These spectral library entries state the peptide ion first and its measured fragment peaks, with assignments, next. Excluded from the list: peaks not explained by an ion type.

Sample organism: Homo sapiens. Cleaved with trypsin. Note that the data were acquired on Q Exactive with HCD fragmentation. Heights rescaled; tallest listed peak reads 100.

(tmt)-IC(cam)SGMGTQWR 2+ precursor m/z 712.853
158.092 (18.4) <y1-NH3>
159.092 (31.3) <imm(W)>
175.119 (43.0) <y1>
230.170 (100.0) <intact tag>
305.092 (7.0) <int(C(cam)SG)>
315.260 (32.4) <a1>
343.255 (28.2) <b1>
344.172 (20.1) <y2-NH3>
361.198 (9.1) <y2>
503.286 (14.4) <b2>
590.317 (7.4) <b3>
647.338 (31.9) <b4>
750.385 (13.1) <a5>
778.379 (26.2) <b5>
835.398 (33.8) <b6>
908.454 (12.5) <a7>
918.439 (10.3) <b7-H2O>
922.421 (15.3) <y8>
936.449 (19.2) <b7>
1036.513 (7.5) <a8>
1064.508 (14.4) <b8>
1082.451 (44.6) <y9>
Match confidence: very high